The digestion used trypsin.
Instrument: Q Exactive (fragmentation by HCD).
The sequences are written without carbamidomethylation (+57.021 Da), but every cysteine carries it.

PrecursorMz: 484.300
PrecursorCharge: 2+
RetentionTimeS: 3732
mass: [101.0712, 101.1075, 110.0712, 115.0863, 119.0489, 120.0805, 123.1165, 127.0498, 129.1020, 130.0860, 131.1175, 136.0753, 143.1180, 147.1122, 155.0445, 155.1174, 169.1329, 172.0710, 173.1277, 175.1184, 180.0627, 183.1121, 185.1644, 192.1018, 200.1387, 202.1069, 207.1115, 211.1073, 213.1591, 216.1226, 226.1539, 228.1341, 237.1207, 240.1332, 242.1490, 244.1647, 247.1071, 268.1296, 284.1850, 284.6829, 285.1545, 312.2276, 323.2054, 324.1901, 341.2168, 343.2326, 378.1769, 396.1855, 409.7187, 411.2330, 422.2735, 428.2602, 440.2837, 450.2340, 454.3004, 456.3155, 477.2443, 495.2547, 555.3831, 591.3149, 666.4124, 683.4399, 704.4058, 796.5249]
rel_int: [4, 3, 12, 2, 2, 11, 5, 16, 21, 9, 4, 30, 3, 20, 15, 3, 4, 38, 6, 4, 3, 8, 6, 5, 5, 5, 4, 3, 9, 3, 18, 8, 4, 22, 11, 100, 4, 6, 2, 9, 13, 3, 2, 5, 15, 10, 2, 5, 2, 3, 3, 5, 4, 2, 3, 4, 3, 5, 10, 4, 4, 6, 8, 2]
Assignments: [(147.1122, "y1 +K"), (244.1647, "y2 +P"), (343.2326, "y3 +V"), (456.3155, "y4 +L"), (555.3831, "y5 +V"), (683.4399, "y6 +Q"), (796.5249, "y7 +L"), (172.0710, "b2 +GN"), (285.1545, "b3 +L"), (129.1020, "y1-H2O"), (130.0860, "y1-NH3"), (226.1539, "y2-H2O"), (666.4124, "y6-NH3"), (155.0445, "b2-NH3"), (268.1296, "b3-NH3"), (396.1855, "b4-NH3"), (495.2547, "b5-NH3"), (185.1644, "internal VL-CO"), (200.1387, "internal NL-CO"), (213.1591, "internal VL"), (228.1341, "internal NL"), (242.1490, "internal LQ"), (312.2276, "internal VLV"), (341.2168, "internal LQV"), (440.2837, "internal QVLV"), (454.3004, "internal LQVL"), (101.0712, "imm(Q)"), (101.1075, "imm(K)")]
Peptide matches:
* GNLQVLVPK (99%)
Mods: none | Elemental formula: C44H78N12O12 | Matched intensity: 63% | Bond coverage: 7 of 8 | Observed mass: 966.585 Da | Order not shown by the fragments: G1-N2